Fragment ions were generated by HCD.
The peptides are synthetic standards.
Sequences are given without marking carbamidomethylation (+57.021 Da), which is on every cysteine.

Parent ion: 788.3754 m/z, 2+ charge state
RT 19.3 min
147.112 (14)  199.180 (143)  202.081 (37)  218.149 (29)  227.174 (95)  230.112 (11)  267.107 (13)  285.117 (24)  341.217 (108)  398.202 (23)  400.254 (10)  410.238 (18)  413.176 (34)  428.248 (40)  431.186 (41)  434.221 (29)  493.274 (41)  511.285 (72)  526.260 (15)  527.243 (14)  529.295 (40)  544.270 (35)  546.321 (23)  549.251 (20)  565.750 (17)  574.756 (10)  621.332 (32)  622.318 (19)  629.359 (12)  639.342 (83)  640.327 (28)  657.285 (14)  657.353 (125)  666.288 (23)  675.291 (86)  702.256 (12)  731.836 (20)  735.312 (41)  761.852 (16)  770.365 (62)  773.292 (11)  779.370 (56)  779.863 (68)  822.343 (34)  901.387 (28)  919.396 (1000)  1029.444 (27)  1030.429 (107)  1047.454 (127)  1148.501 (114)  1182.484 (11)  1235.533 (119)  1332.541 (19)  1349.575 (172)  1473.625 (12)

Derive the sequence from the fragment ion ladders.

At charge 2+, a precursor m/z of 788.3754 gives a neutral mass of 1574.736 Da.

y ions read from the C-terminal end; the starting point is water plus a proton (19.018):
y1 147.112: +128.094 = K
y2 218.149: +71.037 = A
y4 434.221: +216.072 = a mass that would fit D + T, or E + S
y5 549.251: +115.030 = D
y ion 735.312: +186.061 = a mass that would fit W, or A + D, or E + G
y ion 822.343: +87.031 = S
y ion 919.396: +97.053 = P
y ion 1047.454: +128.058 = Q
y ion 1148.501: +101.047 = T
y ion 1235.533: +87.032 = S
y ion 1349.575: +114.042 = N
Beyond the last y ion, up to the whole peptide (MH+): 226.17 = possibly L/I + L/I

b series, read from the N-terminus, beginning at a proton (1.007):
b2 227.174: +226.167 = possibly L/I + L/I
b3 341.217: +114.043 = N
b4 428.248: +87.031 = S
b5 529.295: +101.047 = T
b6 657.353: +128.058 = Q

Putting the steps together: (226.167 Da)NSTQPS(186.061 Da)D(216.072 Da)AK. This is not a full sequence.

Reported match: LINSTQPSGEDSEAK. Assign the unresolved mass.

226.167 = LI (calculated 226.168)
186.061 = GE (calculated 186.064)
216.072 = SE (calculated 216.075)
Whole peptide: calculated 1574.742 Da, measured 1574.736.

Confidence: 0.99
Peak identities: 147.112 (y1) | 199.180 (a2) | 202.081 (internal-NS) | 218.149 (y2) | 227.174 (b2) | 230.112 (internal-TQ) | 341.217 (b3) | 400.254 (a4) | 410.238 (b4-H2O) | 428.248 (b4) | 431.186 (internal-NSTQ) | 434.221 (y4) | 511.285 (b5-H2O) | 529.295 (b5) | 549.251 (y5) | 565.750 (y11-H2O(2+)) | 574.756 (y11(2+)) | 629.359 (a6) | 639.342 (b6-H2O) | 640.327 (b6-NH3) | 657.353 (b6) | 666.288 (y13-H2O(2+)) | 675.291 (y13(2+)) | 731.836 (y14(2+)) | 735.312 (y7) | 779.370 (p-H2O(2+)) | 779.863 (p-NH3(2+)) | 822.343 (y8) | 901.387 (y9-H2O) | 919.396 (y9) | 1029.444 (y10-H2O) | 1030.429 (y10-NH3) | 1047.454 (y10) | 1148.501 (y11) | 1235.533 (y12) | 1332.541 (y13-NH3) | 1349.575 (y13)